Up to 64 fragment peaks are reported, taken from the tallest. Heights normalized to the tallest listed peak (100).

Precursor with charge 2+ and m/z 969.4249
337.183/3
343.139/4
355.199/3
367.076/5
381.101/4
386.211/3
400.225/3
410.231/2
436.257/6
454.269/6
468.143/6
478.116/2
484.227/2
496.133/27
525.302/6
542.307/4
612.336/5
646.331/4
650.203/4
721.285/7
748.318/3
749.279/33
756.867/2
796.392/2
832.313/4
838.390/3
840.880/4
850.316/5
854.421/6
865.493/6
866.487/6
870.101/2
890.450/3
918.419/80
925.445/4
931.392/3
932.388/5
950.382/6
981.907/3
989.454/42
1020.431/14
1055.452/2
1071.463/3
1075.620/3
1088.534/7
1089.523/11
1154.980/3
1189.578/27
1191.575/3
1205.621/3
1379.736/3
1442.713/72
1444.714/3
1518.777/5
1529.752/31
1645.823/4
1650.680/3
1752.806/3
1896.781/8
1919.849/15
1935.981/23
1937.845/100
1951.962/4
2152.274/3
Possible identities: {"C[Cysteinyl]WSPGVTVAPEM[Oxidation]C[Carbamidomethyl]PIR": "long shot", "C[Cysteinyl]WSPGVTVAP[Oxidation]EMC[Carbamidomethyl]PIR": "long shot", "C[Cysteinyl]WSPGVTVAPEMC[Carbamidomethyl]P[Oxidation]IR": "long shot"}
Measured neutral mass: 1936.835 Da
Fragment matches under the best match: precursor (1937.845) | y7 (918.419) | y13 (1442.713) | y8 (989.454) | b6 (749.279) | y14 (1529.752) | b3 (496.133) | y10 (1189.578) | b9 (1020.431) | y9 (1088.534) | a6 (721.285) | y7-CH4SO (854.421) | int. PGVTV (454.269) | int. PGVTVA (525.302) | a3 (468.143) | b7 (850.316) | b5 (650.203) | b7-H2O (832.313) | a2 (381.101) | b8-H2O (931.392) | int. PGVT (355.199) | b3-H2O (478.116) | y14-NH3(2+) (756.867)

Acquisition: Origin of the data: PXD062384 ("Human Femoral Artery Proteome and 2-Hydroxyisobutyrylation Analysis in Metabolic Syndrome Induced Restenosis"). The sample was obtained from Homo sapiens. Digestion was done with trypsin. Source instrument: timsTOF Pro. The software merged each recognised isotope cluster into one peak at charge 1.